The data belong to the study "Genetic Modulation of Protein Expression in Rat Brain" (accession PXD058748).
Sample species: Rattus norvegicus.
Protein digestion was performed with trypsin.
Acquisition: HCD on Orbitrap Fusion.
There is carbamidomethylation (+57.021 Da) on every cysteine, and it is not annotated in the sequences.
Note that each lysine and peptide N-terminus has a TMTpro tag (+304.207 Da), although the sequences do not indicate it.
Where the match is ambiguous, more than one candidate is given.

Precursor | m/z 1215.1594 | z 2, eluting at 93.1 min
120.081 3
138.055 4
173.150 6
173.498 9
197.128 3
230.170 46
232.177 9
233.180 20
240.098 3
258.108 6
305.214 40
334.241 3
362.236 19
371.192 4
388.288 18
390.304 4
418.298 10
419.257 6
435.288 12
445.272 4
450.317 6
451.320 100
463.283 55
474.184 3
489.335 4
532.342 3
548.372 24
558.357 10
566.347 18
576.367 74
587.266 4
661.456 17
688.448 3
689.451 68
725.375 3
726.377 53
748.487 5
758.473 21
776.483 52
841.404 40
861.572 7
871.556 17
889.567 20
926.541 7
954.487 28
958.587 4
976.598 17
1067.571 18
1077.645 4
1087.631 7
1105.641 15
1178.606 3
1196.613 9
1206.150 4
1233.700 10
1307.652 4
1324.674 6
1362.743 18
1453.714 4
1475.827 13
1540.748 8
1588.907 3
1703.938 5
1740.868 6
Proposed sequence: GTLLSLSEQELLDCDK
Reliability: 99%
Alternative assignments: none
Mods: only the fixed ones
Mass error: +1.1 ppm
Backbone bonds with an ion: 15 of 15
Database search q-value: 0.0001
Protein: Cathepsin F (Ctsf, Q499S6)
Residues: 291-306
Taxon: Rattus norvegicus
Stretches of unproven order: none
Marked peaks:
120.081 3 unknown
138.055 4 unknown
173.150 6 unknown
173.498 9 unknown
197.128 3 unknown
230.170 46 unknown
232.177 9 unknown
233.180 20 unknown
240.098 3 int EQ-H2O
258.108 6 int EQ
305.214 40 intact tag
334.241 3 a1
362.236 19 b1
371.192 4 int QEL
388.288 18 unknown
390.304 4 unknown
418.298 10 unknown
419.257 6 unknown
435.288 12 a2
445.272 4 b2-H2O
450.317 6 unknown
451.320 100 y1
463.283 55 b2
474.184 3 int SEQE
489.335 4 unknown
532.342 3 unknown
548.372 24 a3
558.357 10 b3-H2O
566.347 18 y2
576.367 74 b3
587.266 4 unknown
661.456 17 a4
688.448 3 unknown
689.451 68 b4
725.375 3 unknown
726.377 53 y3
748.487 5 a5
758.473 21 b5-H2O
776.483 52 b5
841.404 40 y4
861.572 7 a6
871.556 17 b6-H2O
889.567 20 b6
926.541 7 unknown
954.487 28 y5
958.587 4 b7-H2O
976.598 17 b7
1067.571 18 y6
1077.645 4 a8
1087.631 7 b8-H2O
1105.641 15 b8
1178.606 3 y7-H2O
1196.613 9 y7
1206.150 4 parent-H2O²⁺
1233.700 10 b9
1307.652 4 y8-NH3
1324.674 6 y8
1362.743 18 b10
1453.714 4 y9
1475.827 13 b11
1540.748 8 y10
1588.907 3 b12
1703.938 5 b13
1740.868 6 y12